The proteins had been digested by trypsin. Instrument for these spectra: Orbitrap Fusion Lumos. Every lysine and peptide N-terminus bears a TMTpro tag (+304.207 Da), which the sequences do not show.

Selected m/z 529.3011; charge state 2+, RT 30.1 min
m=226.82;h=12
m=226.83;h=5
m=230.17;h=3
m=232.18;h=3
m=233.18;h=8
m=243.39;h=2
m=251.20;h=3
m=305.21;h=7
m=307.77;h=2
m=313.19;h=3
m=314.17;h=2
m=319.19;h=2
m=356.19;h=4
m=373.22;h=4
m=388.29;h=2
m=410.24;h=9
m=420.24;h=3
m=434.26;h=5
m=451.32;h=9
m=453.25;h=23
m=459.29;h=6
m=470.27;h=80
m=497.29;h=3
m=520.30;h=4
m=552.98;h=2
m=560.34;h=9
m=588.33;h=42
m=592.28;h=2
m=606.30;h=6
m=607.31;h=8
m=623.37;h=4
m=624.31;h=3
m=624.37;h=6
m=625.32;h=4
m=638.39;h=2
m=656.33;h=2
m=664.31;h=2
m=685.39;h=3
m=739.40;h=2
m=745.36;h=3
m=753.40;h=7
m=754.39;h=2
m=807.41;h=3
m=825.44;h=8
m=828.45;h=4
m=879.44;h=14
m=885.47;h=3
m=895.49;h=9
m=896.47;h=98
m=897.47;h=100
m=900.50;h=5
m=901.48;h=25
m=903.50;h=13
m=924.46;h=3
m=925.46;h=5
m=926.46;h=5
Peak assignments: {"y3 +PTR": 373.22, "y4 +P": 470.27, "b2 +PG": 459.29, "b3 +E": 588.33, "b4 +P": 685.39, "y3-17": 356.19, "y4-17": 453.25, "a3": 560.34, "p-18^2+": 520.30, "tag ion": 305.21}
Peptide call: PGEPPTR
Confidence in the match: highly likely
Next best: -
Modified residues: only the fixed ones | Molecular formula: C40[13C]7H77N11[15N]2O14 | Calculated monoisotopic mass: 1056.5888 Da | Share of listed intensity explained: 30% | Bond coverage: 3 of 6